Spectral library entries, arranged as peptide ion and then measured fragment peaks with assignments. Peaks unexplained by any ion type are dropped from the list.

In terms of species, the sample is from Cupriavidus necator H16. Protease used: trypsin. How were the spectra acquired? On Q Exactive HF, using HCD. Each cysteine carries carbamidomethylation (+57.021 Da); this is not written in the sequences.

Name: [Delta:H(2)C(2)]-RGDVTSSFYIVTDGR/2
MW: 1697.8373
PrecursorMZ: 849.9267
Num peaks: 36
120.081 5 immonium F
136.076 7 immonium Y
158.092 4 y1-NH3
175.119 12 y1
183.124 6 b1
185.165 3 internal IV-CO
201.123 3 internal VT
213.159 3 internal IV
215.114 4 y2-NH3
232.140 100 y2
270.145 4 internal VTS-H2O
288.155 3 internal VTS
338.146 4 b3-NH3
347.168 3 y3
355.173 31 b3
431.190 5 y4-NH3
437.213 3 b4-NH3
448.217 4 y4
520.248 4 b9++
530.257 4 y5-NH3
547.285 4 y5
660.369 3 y6
823.427 4 y7
840.921 18 precursor-H2O++
876.421 4 b8
970.497 3 y8
1039.482 9 b9
1057.530 5 y9
1144.558 8 y10
1152.571 10 b10
1245.612 10 y11
1251.643 12 b11
1344.682 23 y12
1467.711 68 b13
1516.724 9 y14
1524.732 4 b14
Conf.: fairly high, 85%